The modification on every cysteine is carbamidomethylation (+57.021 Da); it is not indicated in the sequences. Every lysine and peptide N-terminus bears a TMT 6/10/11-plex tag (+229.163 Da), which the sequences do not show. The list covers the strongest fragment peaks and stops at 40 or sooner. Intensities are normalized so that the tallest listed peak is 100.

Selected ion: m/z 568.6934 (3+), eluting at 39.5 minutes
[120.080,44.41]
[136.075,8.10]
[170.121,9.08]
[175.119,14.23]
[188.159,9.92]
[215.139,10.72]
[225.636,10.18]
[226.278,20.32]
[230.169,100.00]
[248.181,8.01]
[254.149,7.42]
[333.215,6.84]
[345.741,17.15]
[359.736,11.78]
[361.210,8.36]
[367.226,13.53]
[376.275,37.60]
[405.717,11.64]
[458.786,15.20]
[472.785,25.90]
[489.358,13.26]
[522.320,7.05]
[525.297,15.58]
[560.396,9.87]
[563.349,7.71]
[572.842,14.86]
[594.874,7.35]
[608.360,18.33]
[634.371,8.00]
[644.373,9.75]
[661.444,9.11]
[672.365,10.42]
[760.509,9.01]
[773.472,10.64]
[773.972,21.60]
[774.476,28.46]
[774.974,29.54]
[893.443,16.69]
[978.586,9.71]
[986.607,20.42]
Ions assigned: 230.17 is whole tag; 333.22 is a1; 359.74 is b2^2+; 361.21 is b1; 376.28 is y1; 472.79 is b4^2+; 489.36 is y2; 522.32 is b5^2+; 560.40 is y3; 572.84 is b6^2+; 608.36 is b7^2+; 661.44 is y4; 760.51 is y5; 986.61 is y7
ID: MKPEVTALK, probability 0.99
Modifications: only the fixed ones; Explained intensity: 44%; Cleavages seen: 7 of 8; Source protein: Ethanolamine kinase 1 (ETNK1, Q9HBU6); Observed mass: 1703.058 Da; Stretches of unproven order: P3-E4

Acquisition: Sample source (organism): Homo sapiens. Experimental condition: strain: SaOS-2; material: osteosarcoma cells; tmt mix: MST4 overexpression and empty vector control, three replicates each. The digestion used trypsin. How were the spectra acquired? On Orbitrap Fusion, using HCD.